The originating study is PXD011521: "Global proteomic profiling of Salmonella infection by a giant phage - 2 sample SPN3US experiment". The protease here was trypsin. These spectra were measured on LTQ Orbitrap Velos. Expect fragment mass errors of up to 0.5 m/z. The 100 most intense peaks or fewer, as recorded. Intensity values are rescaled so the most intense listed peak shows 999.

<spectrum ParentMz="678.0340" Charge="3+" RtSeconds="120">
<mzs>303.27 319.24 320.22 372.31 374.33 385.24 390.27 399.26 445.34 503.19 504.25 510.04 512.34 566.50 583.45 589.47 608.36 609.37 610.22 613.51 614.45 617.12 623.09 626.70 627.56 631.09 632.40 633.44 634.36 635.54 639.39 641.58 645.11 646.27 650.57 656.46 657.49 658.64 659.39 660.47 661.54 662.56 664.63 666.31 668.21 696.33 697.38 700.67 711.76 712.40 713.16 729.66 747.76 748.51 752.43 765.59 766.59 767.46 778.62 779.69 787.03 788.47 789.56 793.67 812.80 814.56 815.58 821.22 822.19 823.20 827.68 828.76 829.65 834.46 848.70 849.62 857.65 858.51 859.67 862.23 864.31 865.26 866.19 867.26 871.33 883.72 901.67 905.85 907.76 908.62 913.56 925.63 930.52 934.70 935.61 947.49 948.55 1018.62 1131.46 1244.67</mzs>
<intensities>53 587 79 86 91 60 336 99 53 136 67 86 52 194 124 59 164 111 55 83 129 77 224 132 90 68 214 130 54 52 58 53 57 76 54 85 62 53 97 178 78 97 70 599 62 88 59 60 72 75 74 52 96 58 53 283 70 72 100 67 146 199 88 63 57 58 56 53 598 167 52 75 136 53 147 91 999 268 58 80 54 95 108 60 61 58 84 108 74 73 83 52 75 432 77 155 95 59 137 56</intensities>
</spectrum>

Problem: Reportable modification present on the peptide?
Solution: Yes. To report: formylation on K12.

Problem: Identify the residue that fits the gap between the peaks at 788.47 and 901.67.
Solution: Measured gap 113.20 versus residue mass 113.08: a match to leucine or isoleucine (L/I).

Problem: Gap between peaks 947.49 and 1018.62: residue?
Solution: Subtraction gives 71.13, which matches the residue mass of alanine (A) (71.04).

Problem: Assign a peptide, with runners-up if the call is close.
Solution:
- QYDINEAIALLK(fo)ELATAK | fairly high

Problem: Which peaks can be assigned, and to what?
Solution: {"857.65": "b15^2", "822.19": "b14^2", "319.24": "y3", "934.70": "b17-H2O^2", "390.27": "y4", "765.59": "b13^2", "623.09": "b11^2", "632.40": "y6", "788.47": "y7", "566.50": "b10^2", "947.49": "b8", "848.70": "b15-H2O^2", "1131.46": "b10", "948.55": "b8+i", "789.56": "y7+i", "510.04": "b9^2", "901.67": "y8", "1018.62": "b9", "1244.67": "b11", "834.46": "b7"}

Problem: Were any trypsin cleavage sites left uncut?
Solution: There are none.

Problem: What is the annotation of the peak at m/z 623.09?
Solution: m/z 623.09 is labelled b11^2, which refers to the first 11 residues (QYDINEAIALL), charge 2+.